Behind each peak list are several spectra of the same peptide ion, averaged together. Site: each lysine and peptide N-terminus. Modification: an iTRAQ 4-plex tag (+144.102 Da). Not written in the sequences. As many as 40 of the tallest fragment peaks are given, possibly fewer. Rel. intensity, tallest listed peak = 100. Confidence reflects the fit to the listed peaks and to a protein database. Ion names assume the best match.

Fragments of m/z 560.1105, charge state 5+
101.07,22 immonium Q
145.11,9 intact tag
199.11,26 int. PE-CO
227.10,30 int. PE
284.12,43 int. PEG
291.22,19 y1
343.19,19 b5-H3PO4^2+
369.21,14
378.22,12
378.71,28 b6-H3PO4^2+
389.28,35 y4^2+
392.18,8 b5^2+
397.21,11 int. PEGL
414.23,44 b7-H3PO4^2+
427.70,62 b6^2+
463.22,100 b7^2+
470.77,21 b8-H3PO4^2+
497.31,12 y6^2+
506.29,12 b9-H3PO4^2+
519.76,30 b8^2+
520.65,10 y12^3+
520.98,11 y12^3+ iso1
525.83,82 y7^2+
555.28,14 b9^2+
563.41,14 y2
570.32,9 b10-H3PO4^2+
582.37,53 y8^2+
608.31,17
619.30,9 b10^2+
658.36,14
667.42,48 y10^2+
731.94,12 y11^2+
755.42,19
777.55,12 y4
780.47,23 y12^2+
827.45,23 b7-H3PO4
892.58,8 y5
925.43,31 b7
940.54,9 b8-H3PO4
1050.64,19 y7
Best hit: RSVS[Phospho]EAALAQPEGLLGTDTLKK - 60%; RS[Phospho]VSEAALAQPEGLLGTDTLKK - 40%
Source protein: Hormone-sensitive lipase (Lipe, P54310); Protein's organism: Mus musculus

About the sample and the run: Sample from Mus musculus. How were the ions fragmented? By HCD.